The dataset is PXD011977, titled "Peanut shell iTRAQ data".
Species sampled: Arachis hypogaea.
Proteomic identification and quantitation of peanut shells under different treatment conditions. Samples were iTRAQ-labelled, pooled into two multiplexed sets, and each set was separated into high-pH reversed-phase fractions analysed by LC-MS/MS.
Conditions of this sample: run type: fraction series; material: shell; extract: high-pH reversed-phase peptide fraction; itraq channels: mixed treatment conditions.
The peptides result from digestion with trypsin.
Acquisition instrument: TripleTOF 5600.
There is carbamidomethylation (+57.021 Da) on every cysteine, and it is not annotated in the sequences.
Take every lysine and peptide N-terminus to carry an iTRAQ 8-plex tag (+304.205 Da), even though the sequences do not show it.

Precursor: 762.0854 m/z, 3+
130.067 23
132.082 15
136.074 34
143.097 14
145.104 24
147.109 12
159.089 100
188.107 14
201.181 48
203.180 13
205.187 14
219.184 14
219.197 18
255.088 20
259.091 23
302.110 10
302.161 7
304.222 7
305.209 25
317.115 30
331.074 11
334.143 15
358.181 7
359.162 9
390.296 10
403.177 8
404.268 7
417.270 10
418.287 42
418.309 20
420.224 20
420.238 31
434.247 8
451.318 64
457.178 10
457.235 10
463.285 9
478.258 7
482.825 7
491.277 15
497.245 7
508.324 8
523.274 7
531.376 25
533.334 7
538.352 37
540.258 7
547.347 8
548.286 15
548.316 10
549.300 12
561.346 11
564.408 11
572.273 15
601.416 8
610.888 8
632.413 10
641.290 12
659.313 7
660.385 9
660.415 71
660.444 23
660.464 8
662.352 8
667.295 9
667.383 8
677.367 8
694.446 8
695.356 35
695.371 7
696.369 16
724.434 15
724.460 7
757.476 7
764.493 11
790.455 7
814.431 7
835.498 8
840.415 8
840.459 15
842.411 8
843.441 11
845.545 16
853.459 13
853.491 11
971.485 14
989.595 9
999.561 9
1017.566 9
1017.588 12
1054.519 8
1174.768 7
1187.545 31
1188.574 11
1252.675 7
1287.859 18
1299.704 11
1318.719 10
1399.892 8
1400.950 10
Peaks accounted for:
y1: 451.318
y2: 538.352
y3: 724.434
y4: 853.459
b2: 531.376
b3: 660.415
b4: 757.476
b6: 1017.588
b9: 1318.719
a1: 390.296
a6: 989.595
int(PPYVD): 572.273
immonium Y: 136.074
immonium W: 159.089
Best match: LLEPPYVDSLEWSK
Confidence: 0.50
Competing matches: LLEPPYVDSIEWSK (confidence 0.50)
Mass alone cannot separate the I and L versions.
Measured neutral mass: 2283.234 Da
Likely also present: KLNLPILPTTTIGSFPQTPELR (4+, m/z 761.95): y7 840.459, b5 1174.768, b6 1287.859, b7 1400.950